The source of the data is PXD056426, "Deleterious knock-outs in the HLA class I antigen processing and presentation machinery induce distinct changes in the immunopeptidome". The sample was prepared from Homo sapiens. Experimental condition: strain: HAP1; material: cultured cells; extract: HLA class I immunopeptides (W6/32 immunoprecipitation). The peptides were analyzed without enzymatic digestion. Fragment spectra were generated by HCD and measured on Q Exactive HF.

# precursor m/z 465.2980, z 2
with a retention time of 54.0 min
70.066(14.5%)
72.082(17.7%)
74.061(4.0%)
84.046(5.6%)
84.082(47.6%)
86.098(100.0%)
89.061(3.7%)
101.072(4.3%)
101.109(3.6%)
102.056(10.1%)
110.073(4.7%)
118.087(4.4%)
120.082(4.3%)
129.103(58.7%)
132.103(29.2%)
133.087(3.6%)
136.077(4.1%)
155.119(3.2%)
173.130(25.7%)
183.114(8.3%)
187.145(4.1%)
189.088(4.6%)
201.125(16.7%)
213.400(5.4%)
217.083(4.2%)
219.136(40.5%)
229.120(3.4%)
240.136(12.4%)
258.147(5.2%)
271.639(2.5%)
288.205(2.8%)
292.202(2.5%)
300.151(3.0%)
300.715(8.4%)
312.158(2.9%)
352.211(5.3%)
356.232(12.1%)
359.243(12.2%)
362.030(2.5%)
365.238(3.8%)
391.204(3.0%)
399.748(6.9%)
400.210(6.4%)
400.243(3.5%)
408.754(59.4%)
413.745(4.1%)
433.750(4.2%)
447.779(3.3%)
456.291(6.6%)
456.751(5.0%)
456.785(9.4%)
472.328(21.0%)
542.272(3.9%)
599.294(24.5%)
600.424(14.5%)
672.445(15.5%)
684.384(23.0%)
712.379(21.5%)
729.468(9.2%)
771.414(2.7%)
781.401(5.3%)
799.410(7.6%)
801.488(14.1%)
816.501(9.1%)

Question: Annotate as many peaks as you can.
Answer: [(132.10, "y1 +L"), (288.21, "y2 +R"), (359.24, "y3 +A"), (472.33, "y4 +L"), (600.42, "y5 +K"), (300.72, "y5²⁺"), (729.47, "y6 +E"), (365.24, "y6²⁺"), (816.50, "y7 +S"), (408.75, "y7²⁺"), (201.13, "b2 +LS"), (399.75, "b7²⁺"), (292.20, "y5-NH3²⁺"), (356.23, "y6-H2O²⁺"), (400.24, "y7-NH3²⁺"), (183.11, "b2-H2O"), (312.16, "b3-H2O"), (173.13, "a2"), (456.29, "precursor-H2O²⁺"), (456.79, "precursor-NH3²⁺"), (189.09, "int. SE-CO"), (217.08, "int. SE"), (240.14, "int. EK-H2O"), (258.15, "int. EK"), (84.05, "imm E-H2O"), (84.08, "imm K-NH3"), (86.10, "imm L/I"), (101.11, "imm K"), (102.06, "imm E")]

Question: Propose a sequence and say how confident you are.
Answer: LSEKLARL (prob. 90%)

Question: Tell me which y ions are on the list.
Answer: y1, y2, y3, y4, y5, y6 and y7.

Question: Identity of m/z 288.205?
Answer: Assignment for m/z 288.205: y2, i.e. the last 2 residues (RL), charge 1+.